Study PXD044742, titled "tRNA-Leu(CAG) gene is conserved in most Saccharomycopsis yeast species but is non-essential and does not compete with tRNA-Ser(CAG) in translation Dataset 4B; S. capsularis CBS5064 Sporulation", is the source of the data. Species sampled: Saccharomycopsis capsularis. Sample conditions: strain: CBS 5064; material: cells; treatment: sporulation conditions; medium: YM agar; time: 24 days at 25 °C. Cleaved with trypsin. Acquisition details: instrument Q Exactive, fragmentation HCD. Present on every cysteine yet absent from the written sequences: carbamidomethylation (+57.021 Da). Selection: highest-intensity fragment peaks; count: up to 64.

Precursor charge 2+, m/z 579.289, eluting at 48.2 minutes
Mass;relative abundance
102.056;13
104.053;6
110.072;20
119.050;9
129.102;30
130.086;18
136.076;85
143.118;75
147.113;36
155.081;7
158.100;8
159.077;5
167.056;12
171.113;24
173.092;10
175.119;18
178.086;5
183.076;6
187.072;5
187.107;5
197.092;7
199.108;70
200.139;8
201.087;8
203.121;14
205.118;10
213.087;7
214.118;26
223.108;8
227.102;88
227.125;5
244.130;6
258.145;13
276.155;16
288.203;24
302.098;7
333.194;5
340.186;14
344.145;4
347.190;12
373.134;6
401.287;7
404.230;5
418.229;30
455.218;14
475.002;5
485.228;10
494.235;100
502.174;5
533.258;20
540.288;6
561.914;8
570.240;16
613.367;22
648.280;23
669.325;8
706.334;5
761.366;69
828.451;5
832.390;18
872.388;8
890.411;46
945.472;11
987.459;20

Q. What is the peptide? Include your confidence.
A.
  AVPELDDAAEK [secure, 99%]

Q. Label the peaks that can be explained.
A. 102.056: imm(E), 129.102: y1-H2O, 130.086: y1-NH3, 143.118: a2, 147.113: y1, 159.077: internal DA-CO, 171.113: b2, 173.092: internal AE-CO, 183.076: internal AE-H2O, 187.072: internal DA, 199.108: internal PE-CO, 201.087: internal AE, 227.102: internal PE, 258.145: y2-H2O, 276.155: y2, 302.098: internal DDA, 340.186: internal PEL, 344.145: internal LDD, 347.190: y3, 373.134: internal DDAA, 418.229: y4, 485.228: y9-H2O++, 494.235: y9++, 533.258: y5, 570.240: internal PELDD, 648.280: y6, 761.366: y7, 890.411: y8, 987.459: y9